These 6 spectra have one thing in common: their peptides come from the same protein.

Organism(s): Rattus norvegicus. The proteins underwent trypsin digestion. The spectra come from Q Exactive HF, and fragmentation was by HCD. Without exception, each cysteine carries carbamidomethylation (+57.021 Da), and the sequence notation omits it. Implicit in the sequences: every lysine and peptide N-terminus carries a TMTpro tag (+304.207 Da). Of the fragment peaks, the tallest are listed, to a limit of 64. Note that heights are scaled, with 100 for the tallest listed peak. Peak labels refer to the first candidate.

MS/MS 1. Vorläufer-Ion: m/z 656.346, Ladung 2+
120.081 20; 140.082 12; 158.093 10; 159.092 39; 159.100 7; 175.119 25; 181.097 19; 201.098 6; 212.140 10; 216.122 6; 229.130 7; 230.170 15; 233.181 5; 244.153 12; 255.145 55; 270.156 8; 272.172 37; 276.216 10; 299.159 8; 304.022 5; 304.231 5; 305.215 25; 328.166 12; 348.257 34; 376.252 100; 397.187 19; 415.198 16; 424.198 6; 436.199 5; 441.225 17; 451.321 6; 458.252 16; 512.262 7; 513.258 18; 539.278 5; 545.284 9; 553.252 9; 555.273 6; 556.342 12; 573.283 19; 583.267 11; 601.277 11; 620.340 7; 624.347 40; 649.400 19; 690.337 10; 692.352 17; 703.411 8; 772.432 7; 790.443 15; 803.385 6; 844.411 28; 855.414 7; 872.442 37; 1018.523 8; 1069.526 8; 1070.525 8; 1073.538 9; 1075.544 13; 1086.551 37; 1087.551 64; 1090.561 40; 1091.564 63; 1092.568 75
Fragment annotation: 175.119 y1 +R; 272.172 y2 +P; 458.252 y3 +W; 545.284 y4 +S; 692.352 y5 +F; 376.252 b1 +A; 620.340 b3 +PM(ox); 158.093 y1-NH3; 255.145 y2-NH3; 441.225 y3-NH3; 872.442 y7-CH4SO; 556.342 b3-CH4SO; 703.411 b4-CH4SO; 790.443 b5-CH4SO; 348.257 a1; 624.347 parent-CH4SO^2+; 120.081 imm F; 159.092 imm W; 305.215 whole tag
Ranking:
1) APM(ox)FSWPR	99%

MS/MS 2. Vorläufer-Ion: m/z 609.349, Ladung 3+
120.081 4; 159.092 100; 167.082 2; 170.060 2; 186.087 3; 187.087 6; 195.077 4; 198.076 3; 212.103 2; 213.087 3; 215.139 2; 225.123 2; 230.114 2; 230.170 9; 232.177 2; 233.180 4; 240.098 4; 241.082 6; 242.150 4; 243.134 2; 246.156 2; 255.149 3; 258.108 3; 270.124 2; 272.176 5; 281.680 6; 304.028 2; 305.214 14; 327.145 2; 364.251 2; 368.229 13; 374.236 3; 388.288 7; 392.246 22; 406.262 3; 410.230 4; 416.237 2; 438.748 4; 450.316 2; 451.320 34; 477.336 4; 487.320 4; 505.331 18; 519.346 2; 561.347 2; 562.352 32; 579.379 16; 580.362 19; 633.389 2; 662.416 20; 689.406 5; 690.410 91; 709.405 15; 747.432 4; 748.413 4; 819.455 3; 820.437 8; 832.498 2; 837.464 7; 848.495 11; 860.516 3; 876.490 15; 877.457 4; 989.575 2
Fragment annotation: 451.320 y1 +K; 580.362 y2 +E; 709.405 y3 +E; 837.464 y4 +Q; 392.246 b1 +S; 505.331 b2 +L; 562.352 b3 +G; 690.410 b4 +Q; 876.490 b5 +W; 989.575 b6 +L; 281.680 y2-H2O^2+; 819.455 y4-H2O; 820.437 y4-NH3; 410.230 y4-H2O^2+; 487.320 b2-H2O; 364.251 a1; 477.336 a2; 662.416 a4; 848.495 a5; 186.087 GQ internal; 230.114 QE-CO internal; 240.098 QE-H2O internal; 242.150 LQ internal; 258.108 QE internal; 159.092 imm W; 305.214 whole tag
Ranking:
1) SLGQWLQEEK	99%

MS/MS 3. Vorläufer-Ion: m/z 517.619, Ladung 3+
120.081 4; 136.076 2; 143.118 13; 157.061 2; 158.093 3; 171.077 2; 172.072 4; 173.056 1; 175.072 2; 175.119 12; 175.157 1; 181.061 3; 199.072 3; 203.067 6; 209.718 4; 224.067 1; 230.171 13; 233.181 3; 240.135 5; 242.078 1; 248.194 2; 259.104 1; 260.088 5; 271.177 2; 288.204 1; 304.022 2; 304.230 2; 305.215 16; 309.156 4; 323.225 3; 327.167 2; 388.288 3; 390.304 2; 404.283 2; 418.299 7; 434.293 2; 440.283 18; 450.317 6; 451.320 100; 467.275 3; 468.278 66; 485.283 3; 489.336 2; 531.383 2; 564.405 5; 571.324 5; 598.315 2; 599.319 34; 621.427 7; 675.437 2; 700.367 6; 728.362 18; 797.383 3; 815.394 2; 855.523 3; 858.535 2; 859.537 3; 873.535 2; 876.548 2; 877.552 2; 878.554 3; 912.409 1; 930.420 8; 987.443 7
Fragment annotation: 451.320 y1 +K; 564.405 y2 +I; 621.427 y3 +G; 468.278 b1 +Y; 599.319 b2 +M; 728.362 b3 +E; 815.394 b4 +S; 930.420 b5 +D; 987.443 b6 +G; 434.293 y1-NH3; 797.383 b4-H2O; 912.409 b5-H2O; 440.283 a1; 571.324 a2; 700.367 a3; 173.056 DG internal; 175.072 SD-CO internal; 203.067 SD internal; 242.078 SDG-H2O internal; 260.088 SDG internal; 136.076 imm Y; 305.215 whole tag
Ranking:
1) YMESDGIK	99%

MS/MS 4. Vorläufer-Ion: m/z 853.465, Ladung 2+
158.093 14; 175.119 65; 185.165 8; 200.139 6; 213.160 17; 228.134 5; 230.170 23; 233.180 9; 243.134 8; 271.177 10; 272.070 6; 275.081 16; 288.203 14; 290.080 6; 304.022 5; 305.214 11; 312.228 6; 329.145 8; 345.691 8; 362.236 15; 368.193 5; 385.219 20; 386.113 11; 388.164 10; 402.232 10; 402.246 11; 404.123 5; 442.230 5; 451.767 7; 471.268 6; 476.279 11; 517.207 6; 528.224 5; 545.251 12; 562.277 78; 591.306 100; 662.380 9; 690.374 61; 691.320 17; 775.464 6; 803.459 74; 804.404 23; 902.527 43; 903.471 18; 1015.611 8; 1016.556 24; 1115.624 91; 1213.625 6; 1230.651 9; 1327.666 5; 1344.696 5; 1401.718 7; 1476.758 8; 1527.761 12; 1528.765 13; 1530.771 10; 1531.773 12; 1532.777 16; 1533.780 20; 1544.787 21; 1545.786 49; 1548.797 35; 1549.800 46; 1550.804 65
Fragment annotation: 175.119 y1 +R; 288.203 y2 +L; 402.246 y3 +N; 562.277 y4 +C; 691.320 y5 +E; 804.404 y6 +I; 903.471 y7 +V; 1016.556 y8 +L; 1115.624 y9 +V; 1230.651 y10 +D; 1344.696 y11 +N; 362.236 b1 +G; 476.279 b2 +N; 591.306 b3 +D; 690.374 b4 +V; 803.459 b5 +L; 902.527 b6 +V; 1015.611 b7 +I; 158.093 y1-NH3; 271.177 y2-NH3; 385.219 y3-NH3; 545.251 y4-NH3; 1213.625 y10-NH3; 1327.666 y11-NH3; 662.380 a4; 775.464 a5; 185.165 VL-CO internal; 200.139 NL-CO internal; 213.160 VL internal; 228.134 NL internal; 243.134 IE internal; 272.070 EC-H2O internal; 275.081 CN internal; 290.080 EC internal; 312.228 VLV internal; 329.145 NDV internal; 386.113 ECN-H2O internal; 388.164 CNL internal; 404.123 ECN internal; 442.230 NDVL internal; 517.207 IECN internal; 305.214 whole tag
Ranking:
1) GNDVLVIECNLR	99%

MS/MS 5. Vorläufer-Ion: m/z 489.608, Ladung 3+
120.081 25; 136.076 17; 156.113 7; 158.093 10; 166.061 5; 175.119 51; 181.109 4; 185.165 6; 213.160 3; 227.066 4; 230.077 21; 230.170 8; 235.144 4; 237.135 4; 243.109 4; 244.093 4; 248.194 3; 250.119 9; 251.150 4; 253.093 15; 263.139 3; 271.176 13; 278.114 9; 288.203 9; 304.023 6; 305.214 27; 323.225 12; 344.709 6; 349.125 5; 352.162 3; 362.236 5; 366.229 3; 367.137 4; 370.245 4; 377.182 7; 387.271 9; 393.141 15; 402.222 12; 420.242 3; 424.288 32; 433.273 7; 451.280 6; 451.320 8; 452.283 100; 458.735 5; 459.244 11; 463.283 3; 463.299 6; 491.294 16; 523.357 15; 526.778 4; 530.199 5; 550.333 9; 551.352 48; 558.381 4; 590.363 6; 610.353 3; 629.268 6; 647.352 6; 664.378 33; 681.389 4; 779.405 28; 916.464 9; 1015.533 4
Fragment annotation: 175.119 y1 +R; 288.203 y2 +I; 387.271 y3 +V; 550.333 y4 +Y; 664.378 y5 +N; 779.405 y6 +D; 916.464 y7 +H; 458.735 y7^2+; 1015.533 y8 +V; 452.283 b1 +F; 551.352 b2 +V; 344.709 b3^2+ +H; 402.222 b4^2+ +D; 459.244 b5^2+ +N; 158.093 y1-NH3; 271.176 y2-NH3; 370.245 y3-NH3; 647.352 y5-NH3; 424.288 a1; 523.357 a2; 185.165 VI-CO internal; 213.160 VI internal; 230.077 DN internal; 235.144 YV-CO internal; 237.135 VH internal; 250.119 NY-CO internal; 253.093 HD internal; 263.139 YV internal; 278.114 NY internal; 352.162 VHD internal; 367.137 HDN internal; 377.182 NYV internal; 393.141 DNY internal; 530.199 HDNY internal; 120.081 imm F; 136.076 imm Y; 305.214 whole tag
Ranking:
1) FVHDNYVIR	99%

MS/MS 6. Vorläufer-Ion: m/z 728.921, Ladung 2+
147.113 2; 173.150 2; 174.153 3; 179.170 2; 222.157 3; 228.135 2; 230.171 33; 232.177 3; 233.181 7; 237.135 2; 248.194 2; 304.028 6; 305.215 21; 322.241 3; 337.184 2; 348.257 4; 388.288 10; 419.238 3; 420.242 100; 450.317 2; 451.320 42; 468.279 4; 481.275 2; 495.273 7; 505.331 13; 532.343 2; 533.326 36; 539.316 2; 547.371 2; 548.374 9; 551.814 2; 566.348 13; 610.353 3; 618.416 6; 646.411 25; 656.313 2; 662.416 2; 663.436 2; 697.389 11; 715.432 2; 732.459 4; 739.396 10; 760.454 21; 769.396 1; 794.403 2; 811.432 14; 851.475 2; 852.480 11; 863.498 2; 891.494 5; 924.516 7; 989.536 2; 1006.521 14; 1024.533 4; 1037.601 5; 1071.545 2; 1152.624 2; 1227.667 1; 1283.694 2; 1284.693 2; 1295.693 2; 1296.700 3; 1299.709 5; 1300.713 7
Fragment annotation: 451.320 y1 +K; 566.348 y2 +D; 697.389 y3 +M; 811.432 y4 +N; 924.516 y5 +L; 1037.601 y6 +I; 420.242 b1 +D; 533.326 b2 +I; 646.411 b3 +L; 760.454 b4 +N; 891.494 b5 +M; 1006.521 b6 +D; 794.403 y4-NH3; 505.331 a2; 618.416 a3; 732.459 a4; 863.498 a5; 228.135 LN internal; 305.215 whole tag
Ranking:
1) DILNMDK	99%
Probably co-isolated: YAAELHLVHWNPK/3 at m/z 729.42, with 539.316 b2; 548.374 y2; 610.353 b3; 662.416 y3; 739.396 b4; 852.480 b5; 989.536 b6

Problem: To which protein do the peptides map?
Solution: Carbamoyl-phosphate synthase [ammonia], mitochondrial (Cps1, P07756).

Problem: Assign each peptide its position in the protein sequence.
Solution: YMESDGIK (120-127), SLGQWLQEEK (148-157), DILNMDK (883-889), GNDVLVIECNLR (1248-1259), APMFSWPR (1310-1317), FVHDNYVIR (1445-1453).

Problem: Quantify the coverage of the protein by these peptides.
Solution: Together they cover 54 out of 1500 residues (4%).